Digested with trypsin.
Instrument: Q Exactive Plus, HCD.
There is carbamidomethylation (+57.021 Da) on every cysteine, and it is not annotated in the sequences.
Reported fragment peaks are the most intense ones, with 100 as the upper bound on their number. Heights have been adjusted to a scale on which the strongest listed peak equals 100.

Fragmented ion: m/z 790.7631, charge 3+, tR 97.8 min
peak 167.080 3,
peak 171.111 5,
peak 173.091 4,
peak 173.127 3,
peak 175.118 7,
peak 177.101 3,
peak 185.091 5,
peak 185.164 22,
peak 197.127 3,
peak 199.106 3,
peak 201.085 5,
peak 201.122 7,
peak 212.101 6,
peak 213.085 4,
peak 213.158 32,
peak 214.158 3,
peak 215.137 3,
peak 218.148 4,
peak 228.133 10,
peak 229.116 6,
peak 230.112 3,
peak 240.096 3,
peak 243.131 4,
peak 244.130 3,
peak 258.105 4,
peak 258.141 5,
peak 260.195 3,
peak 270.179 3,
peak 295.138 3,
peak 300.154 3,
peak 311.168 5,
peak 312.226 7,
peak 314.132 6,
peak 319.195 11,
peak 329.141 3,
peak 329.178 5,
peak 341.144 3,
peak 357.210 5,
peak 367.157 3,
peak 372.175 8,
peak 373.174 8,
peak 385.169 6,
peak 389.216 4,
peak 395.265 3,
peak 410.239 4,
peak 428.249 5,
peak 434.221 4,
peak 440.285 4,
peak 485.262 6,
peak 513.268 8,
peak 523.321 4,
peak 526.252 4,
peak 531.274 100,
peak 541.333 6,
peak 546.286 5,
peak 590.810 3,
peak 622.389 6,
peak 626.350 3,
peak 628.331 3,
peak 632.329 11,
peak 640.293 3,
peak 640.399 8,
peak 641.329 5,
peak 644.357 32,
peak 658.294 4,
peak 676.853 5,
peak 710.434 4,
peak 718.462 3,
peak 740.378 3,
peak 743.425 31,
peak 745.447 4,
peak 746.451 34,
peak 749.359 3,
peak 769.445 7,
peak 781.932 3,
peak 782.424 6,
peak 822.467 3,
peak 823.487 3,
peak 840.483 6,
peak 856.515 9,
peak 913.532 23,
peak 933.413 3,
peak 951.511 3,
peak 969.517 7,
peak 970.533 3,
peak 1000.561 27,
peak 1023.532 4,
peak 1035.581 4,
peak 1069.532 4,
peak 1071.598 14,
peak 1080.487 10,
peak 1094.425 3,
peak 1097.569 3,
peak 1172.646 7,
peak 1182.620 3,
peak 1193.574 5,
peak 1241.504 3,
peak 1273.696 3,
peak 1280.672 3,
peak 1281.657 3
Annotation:
y2: 218.148
y3: 319.195
y4: 434.221
y5: 531.274
y6: 644.357
y7: 743.425
y8: 856.515
y9: 913.532
y10: 1000.561
y11: 1071.598
y12: 1172.646
y13: 1273.696
b2: 213.158
b3: 312.226
b4: 440.285
b5: 541.333
b6: 640.399
b7: 769.445
b8: 840.483
b9: 969.517
b10: 1097.569
y2-NH3: 201.122
y5-H2O: 513.268
y6-H2O: 626.350
b5-H2O: 523.321
b6-H2O: 622.389
b8-H2O: 822.467
b9-H2O: 951.511
b12-H2O: 1281.657
a2: 185.164
internal GL: 171.111
internal TA: 173.091
internal PD-CO: 185.091
internal EA: 201.085
internal QT-H2O: 212.101
internal PD: 213.085
internal VQ: 228.133
internal VE: 229.116
internal QT: 230.112
internal EQ-H2O: 240.096
internal EQ: 258.105
internal SGL: 258.141
internal GLV: 270.179
internal VEA: 300.154
internal VQT-H2O: 311.168
internal PDT: 314.132
internal AEQ: 329.141
internal VQT: 329.178
internal SGLV: 357.210
internal PDTA: 385.169
internal VVQT: 428.249
First choice: IVVQTVEAEQTTASGLVIPDTAK (confidence 99%)
Modified residues: none
Elemental formula: C103H176N26O37
Precursor error: -0.6 ppm
Intensity explained: 69%
Backbone bonds with an ion: 20 of 22
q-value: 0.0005
Order taken from the database: I1-V2, A22-K23